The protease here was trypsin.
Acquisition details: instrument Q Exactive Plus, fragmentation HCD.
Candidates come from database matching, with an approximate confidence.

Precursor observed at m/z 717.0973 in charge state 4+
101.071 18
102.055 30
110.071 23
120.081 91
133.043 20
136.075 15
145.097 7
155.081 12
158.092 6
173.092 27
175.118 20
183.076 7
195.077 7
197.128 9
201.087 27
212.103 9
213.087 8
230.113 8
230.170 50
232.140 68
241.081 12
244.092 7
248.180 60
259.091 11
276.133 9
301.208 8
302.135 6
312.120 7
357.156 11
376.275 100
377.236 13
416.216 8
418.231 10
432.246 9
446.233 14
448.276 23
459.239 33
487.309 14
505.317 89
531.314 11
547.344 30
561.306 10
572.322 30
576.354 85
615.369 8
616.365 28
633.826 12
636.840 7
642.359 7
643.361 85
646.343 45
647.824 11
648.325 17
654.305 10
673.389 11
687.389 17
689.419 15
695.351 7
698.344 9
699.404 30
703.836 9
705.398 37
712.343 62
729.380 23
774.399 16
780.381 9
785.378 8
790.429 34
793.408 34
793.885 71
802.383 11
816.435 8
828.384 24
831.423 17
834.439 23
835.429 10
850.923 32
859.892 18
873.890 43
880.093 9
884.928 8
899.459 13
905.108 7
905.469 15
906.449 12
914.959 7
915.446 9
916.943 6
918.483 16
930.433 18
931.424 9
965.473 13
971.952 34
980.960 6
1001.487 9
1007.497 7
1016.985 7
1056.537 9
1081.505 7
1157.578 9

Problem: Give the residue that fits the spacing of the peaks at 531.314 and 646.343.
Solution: The observed gap, 115.029, agrees with the residue mass of aspartate (D), 115.027.

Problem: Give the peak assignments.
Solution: 101.071 immonium Q, 102.055 immonium E, 110.071 immonium H, 133.043 immonium C(cam), 136.075 immonium Y, 230.170 cleaved tag, 302.135 internal-TAE, 376.275 y1+, 418.231 b2+, 487.309 y2-H2O+, 505.317 y2+, 531.314 b3+, 576.354 y3+, 646.343 b4+, 647.824 b10++, 648.325 b10++ 13C, 687.389 y4-H2O+, 703.836 b11-NH3++, 705.398 y4+, 712.343 b11++, 774.399 b5+, 816.435 y5-H2O+, 831.423 b6+, 834.439 y5+, 873.890 b13++, 905.469 y6+, 930.433 b14++, 971.952 b15-H2O++, 980.960 b15++, 1056.537 b8+, 1157.578 b9+

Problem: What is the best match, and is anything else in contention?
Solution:
1) [TMT6plex]-GMLDQGPQTHEYC[Carbamidomethyl]LTAEEAEK[TMT6plex] 0.99

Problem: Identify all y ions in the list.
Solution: y1, y2, y3, y4, y5 and y6.

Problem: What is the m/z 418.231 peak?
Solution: That's b2+ at m/z 418.231, in other words the first 2 residues (GM), charge 1+.